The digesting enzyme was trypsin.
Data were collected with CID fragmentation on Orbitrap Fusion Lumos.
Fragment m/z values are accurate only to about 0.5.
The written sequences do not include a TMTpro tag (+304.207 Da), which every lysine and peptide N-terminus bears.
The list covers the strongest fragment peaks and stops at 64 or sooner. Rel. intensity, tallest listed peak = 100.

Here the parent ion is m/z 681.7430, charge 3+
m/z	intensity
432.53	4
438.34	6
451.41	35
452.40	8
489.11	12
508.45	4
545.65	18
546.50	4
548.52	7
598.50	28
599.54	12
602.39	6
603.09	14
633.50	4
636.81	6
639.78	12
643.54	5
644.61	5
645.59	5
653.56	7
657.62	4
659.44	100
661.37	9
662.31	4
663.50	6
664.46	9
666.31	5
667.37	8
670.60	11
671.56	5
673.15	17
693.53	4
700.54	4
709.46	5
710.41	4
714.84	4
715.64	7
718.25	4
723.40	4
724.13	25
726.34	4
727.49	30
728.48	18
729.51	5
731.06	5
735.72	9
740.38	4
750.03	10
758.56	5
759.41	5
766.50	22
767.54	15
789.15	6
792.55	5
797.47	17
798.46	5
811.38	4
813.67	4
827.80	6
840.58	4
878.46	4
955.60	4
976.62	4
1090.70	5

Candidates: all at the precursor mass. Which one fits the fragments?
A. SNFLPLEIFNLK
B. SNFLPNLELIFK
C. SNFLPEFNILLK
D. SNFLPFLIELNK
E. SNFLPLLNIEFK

E.

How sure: very high
Explained peaks:
451.41	y1
452.40	y1 M+1
489.11	b6 2+
545.65	b7 2+
598.50	y2
599.54	y2 M+1
602.39	b8 2+
639.78	y8 2+
653.56	b3
709.46	y3-H2O
727.49	y3
728.48	y3 M+1
766.50	b4
840.58	y4
976.62	b6